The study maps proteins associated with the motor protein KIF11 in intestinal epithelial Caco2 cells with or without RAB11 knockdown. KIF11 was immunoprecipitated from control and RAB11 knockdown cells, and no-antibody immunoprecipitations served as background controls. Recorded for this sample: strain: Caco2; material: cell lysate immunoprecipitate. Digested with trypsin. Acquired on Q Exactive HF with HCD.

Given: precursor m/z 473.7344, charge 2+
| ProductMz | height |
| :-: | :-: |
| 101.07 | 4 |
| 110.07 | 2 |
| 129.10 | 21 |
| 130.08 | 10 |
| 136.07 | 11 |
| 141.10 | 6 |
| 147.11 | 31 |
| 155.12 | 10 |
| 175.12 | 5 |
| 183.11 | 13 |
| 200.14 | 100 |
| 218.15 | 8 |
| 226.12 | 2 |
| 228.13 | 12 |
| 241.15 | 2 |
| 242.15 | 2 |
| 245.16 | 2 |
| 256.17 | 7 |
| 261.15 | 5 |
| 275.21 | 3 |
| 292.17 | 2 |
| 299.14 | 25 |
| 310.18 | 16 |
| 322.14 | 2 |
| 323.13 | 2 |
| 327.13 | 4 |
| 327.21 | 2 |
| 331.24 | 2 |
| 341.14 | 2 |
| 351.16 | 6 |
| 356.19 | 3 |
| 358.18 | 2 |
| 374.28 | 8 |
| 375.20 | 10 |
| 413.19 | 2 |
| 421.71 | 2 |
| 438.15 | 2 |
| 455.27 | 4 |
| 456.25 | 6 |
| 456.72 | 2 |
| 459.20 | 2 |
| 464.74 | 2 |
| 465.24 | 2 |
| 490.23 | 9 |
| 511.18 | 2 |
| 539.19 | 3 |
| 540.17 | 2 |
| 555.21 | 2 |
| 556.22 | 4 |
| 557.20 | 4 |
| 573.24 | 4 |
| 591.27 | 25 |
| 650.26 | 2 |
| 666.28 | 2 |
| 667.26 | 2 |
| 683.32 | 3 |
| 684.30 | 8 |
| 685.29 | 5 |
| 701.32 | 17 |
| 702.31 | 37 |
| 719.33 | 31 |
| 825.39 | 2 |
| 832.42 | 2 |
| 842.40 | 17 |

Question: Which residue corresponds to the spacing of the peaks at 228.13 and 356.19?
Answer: The spacing of 128.06 matches glutamine (Q), whose residue mass is 128.06.

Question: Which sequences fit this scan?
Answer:
#1 NIQTDNNK (99%)

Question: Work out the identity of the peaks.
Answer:
- 147.11: y1
- 261.15: y2
- 375.20: y3
- 490.23: y4
- 591.27: y5
- 719.33: y6
- 832.42: y7
- 228.13: b2
- 356.19: b3
- 129.10: y1-H2O
- 130.08: y1-NH3
- 358.18: y3-NH3
- 701.32: y6-H2O
- 702.31: y6-NH3
- 351.16: y6-H2O 2+
- 200.14: a2
- 242.15: int IQ
- 101.07: imm. Q

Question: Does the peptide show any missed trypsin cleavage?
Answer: No missed sites.